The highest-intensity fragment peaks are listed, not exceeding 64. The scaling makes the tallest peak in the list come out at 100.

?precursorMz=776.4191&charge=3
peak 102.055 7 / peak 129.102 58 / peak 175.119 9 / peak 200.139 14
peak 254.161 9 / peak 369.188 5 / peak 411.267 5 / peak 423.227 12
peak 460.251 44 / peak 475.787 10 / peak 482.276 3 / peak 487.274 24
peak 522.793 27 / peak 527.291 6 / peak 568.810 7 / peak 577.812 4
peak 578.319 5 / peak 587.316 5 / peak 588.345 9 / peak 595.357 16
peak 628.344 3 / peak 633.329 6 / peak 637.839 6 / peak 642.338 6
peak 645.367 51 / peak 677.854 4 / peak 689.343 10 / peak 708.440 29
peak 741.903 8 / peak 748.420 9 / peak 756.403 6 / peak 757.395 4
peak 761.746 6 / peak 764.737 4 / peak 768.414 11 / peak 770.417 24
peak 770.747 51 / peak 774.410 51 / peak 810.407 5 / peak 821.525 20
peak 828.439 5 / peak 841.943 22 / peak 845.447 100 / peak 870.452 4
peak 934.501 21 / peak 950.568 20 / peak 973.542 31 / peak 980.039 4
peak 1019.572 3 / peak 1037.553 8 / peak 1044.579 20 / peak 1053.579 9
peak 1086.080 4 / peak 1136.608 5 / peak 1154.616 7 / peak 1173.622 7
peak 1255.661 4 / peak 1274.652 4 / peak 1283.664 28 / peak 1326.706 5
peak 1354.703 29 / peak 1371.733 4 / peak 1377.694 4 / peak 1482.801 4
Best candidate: PRDIIILECTEAKAEGKPTSR
Certainty: 99%
PTMs: none | Elemental formula: C99H171N29O33S | Theoretical neutral mass: 2326.2315 Da | Precursor mass error: +1.7 ppm | Backbone bonds with an ion: 17 of 20 | From protein: Large ribosomal subunit protein bL33 (rpmG, B2ULP6) | Taxon: Akkermansia muciniphila
Ion assignments: 175.119 [y1]; 460.251 [y4]; 588.345 [y5]; 645.367 [y6]; 774.410 [y7]; 845.447 [y8]; 423.227 [y8(2+)]; 973.542 [y9]; 487.274 [y9(2+)]; 1044.579 [y10]; 522.793 [y10(2+)]; 1173.622 [y11]; 587.316 [y11(2+)]; 637.839 [y12(2+)]; 689.343 [y13(2+)]; 810.407 [y15(2+)]; 980.039 [y18(2+)]; 1037.553 [y19(2+)]; 254.161 [b2]; 369.188 [b3]; 482.276 [b4]; 595.357 [b5]; 708.440 [b6]; 821.525 [b7]; 411.267 [b7(2+)]; 950.568 [b8]; 475.787 [b8(2+)]; 1053.579 [b9]; 527.291 [b9(2+)]; 1154.616 [b10]; 577.812 [b10(2+)]; 1283.664 [b11]; 642.338 [b11(2+)]; 1354.703 [b12]; 677.854 [b12(2+)]; 1482.801 [b13]; 741.903 [b13(2+)]; 841.943 [b15(2+)]; 870.452 [b16(2+)]; 934.501 [b17(2+)]; 628.344 [y6-NH3]; 756.403 [y7-H2O]; 1136.608 [b10-H2O]; 568.810 [b10-H2O(2+)]; 633.329 [b11-H2O(2+)]; 768.414 [b14-H2O(2+)]; 1326.706 [a12]; 770.417 [parent-H2O(3+)]; 770.747 [parent-NH3(3+)]; 200.139 [internal AK]; 102.055 [imm. E]; 578.319 [b10(2+) iso1]

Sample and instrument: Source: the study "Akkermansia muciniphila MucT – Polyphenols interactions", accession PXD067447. Source species: Akkermansia muciniphila ATCC BAA-835. Sample details: strain: MucT (ATCC BAA-835); material: cells; medium: basal medium; treatment: vehicle control; time: 21 h. Proteolysis was carried out with trypsin. Instrument: Orbitrap Exploris 480 (fragmentation by HCD).